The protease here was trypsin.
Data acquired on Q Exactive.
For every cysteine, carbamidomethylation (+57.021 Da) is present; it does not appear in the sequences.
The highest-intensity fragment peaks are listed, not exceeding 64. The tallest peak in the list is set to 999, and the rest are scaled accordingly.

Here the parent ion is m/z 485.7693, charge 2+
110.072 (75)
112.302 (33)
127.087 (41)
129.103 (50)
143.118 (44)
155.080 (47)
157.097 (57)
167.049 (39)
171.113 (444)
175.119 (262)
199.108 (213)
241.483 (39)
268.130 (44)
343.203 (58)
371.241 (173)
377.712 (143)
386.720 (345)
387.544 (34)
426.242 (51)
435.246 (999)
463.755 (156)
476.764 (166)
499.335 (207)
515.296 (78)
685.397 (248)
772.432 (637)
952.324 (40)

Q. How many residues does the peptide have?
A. Residue count: 9.

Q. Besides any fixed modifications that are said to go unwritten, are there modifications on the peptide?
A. No modifications to list.

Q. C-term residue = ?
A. Arginine (R).

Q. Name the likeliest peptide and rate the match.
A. TPSGEKPVR (prob. 99%)

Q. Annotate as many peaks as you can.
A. 171.113 a_2, 175.119 y_1, 199.108 b_2, 268.130 b_3-H2O, 343.203 y_6(2+), 371.241 y_3, 377.712 y_7-H2O(2+), 386.720 y_7(2+), 426.242 y_8-H2O(2+), 435.246 y_8(2+), 476.764 parent-H2O(2+), 499.335 y_4, 685.397 y_6, 772.432 y_7

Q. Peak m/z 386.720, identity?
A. m/z 386.720 is labelled y_7(2+), which refers to the last 7 residues (SGEKPVR), charge 2+.

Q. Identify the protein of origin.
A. Malate dehydrogenase, cytoplasmic (Os10g0478200, Q7XDC8), residues 203 to 211.